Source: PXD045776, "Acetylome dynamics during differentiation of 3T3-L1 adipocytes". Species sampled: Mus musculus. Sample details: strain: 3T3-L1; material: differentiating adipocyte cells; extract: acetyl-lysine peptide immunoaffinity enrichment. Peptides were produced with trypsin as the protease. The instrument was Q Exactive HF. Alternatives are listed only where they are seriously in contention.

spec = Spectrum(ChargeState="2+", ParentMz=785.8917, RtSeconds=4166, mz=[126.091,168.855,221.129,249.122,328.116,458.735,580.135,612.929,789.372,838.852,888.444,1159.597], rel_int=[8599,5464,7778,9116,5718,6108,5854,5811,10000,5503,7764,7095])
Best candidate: TFYTK(ac)VLNEEER [probable]
PTMs: acetylation on K5
Chemical formula: C70H107N17O24
Error: +0.9 ppm
Matched intensity: 59%
Backbone bonds with an ion: 4 of 11
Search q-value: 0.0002
Organism: Mus musculus
Order not fixed by the main ion series: T1-F2, T4-K5, L7-R12
Assigned peaks:
ion	m/z
Imm-K(ac)-NH3	126.091
a2	221.129
b2	249.122
y6	789.372
y7	888.444
y9	1159.597